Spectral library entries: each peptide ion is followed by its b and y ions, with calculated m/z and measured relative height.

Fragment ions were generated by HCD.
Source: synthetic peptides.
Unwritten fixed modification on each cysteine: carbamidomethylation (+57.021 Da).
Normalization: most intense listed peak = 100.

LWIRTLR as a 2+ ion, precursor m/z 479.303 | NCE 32
175.119 100 y1
273.180 13 y4++
288.203 8 y2
300.171 69 b2
329.722 18 y5++
389.251 25 y3
392.247 2 b6++
413.255 3 b3
422.761 28 y6++
545.352 5 y4
569.356 13 b4
658.436 13 y5
670.404 18 b5
783.488 36 b6
844.515 3 y6

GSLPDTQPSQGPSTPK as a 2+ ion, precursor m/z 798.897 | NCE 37
145.061 1 b2
147.113 4 y1
244.166 28 y2
258.145 2 b3
345.213 4 y3
449.735 3 y9++
529.298 10 y5
571.272 1 b6
586.320 21 y6
670.328 4 y13++
714.378 6 y7
801.410 8 y8
898.463 100 y9
1026.521 3 y10
1127.569 9 y11
1242.596 9 y12
1339.649 11 y13

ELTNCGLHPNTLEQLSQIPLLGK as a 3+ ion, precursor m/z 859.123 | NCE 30
147.113 3 y1
204.134 25 y2
243.134 18 b2
317.218 18 y3
344.182 6 b3
458.225 3 b4
527.355 100 y5
640.439 18 y6
675.827 2 b12++
740.348 5 b13++
768.498 10 y7
804.378 8 b14++
825.975 2 y15++
855.530 54 y8
860.920 3 b15++
894.504 5 y16++
904.436 3 b16++
925.420 6 b8
968.614 20 y9
1059.572 10 y19++
1096.672 9 y10
1116.594 11 y20++
1136.515 3 b10
1167.118 21 y21++
1225.715 10 y11
1237.563 7 b11
1479.690 6 b13
1650.943 2 y15

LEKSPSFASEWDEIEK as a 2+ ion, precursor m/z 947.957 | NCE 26
147.113 6 y1
243.134 14 b2
276.155 15 y2
371.229 42 b3
389.239 5 y3
458.261 83 b4
518.282 20 y4
719.330 17 y12++
762.846 5 y13++
789.414 13 b7
819.388 17 y6
826.894 81 y14++
860.451 7 b8
891.415 16 y15++
1035.463 25 y8
1106.500 20 y9
1253.568 5 y10
1262.605 4 b11
1340.600 7 y11
1377.632 13 b12
1437.653 100 y12
1506.675 13 b13
1524.685 41 y13

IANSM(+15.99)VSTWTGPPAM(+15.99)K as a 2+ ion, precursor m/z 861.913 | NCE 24
147.113 7 y1
185.128 7 b2
294.148 10 y2
299.171 16 b3
365.185 3 y3
386.203 8 b4
462.238 11 y4
533.239 19 b5
559.291 46 y5
616.312 63 y6
632.307 25 b6
712.831 7 y13++
717.360 44 y7
719.339 6 b7
769.853 16 y14++
805.371 9 y15++
820.387 4 b8
903.439 32 y8
1004.487 27 y9
1006.466 9 b9
1091.519 100 y10
1107.514 4 b10
1164.535 6 b11
1190.587 47 y11
1261.588 2 b12
1337.623 14 y12
1424.655 14 y13
1429.678 4 b14
1538.698 5 y14

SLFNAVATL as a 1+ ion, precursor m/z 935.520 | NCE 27
201.123 8 b2
233.150 5 y2
304.187 3 y3
348.192 10 b3
403.255 3 y4
462.235 15 b4
474.292 1 y5
533.272 100 b5
588.335 2 y6
632.340 40 b6
703.377 18 b7
735.404 1 y7
804.425 14 b8

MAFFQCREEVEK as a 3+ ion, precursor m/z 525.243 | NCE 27
147.113 6 y1
203.085 21 b2
276.155 5 y2
350.153 3 b3
375.224 3 y3
475.224 3 y7++
504.266 1 y4
539.253 10 y8++
612.788 33 y9++
686.322 100 y10++
721.840 83 y11++
949.441 1 y7

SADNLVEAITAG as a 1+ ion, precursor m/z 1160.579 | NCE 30
388.146 26 b4
501.230 100 b5
600.299 33 b6
729.341 37 b7
800.378 69 b8
913.463 13 b9

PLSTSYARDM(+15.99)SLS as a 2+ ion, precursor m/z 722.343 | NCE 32
106.050 3 y1
211.144 96 b2
219.134 4 y2
298.176 42 b3
399.224 7 b4
496.246 4 b9++
569.763 10 b10++
613.280 17 b11++
669.822 7 b12++
724.329 7 y6
795.367 14 y7
876.457 4 b8
958.430 19 y8
991.484 5 b9
1045.462 29 y9
1138.520 6 b10
1146.510 28 y10
1225.552 3 b11
1233.542 100 y11
1346.626 19 y12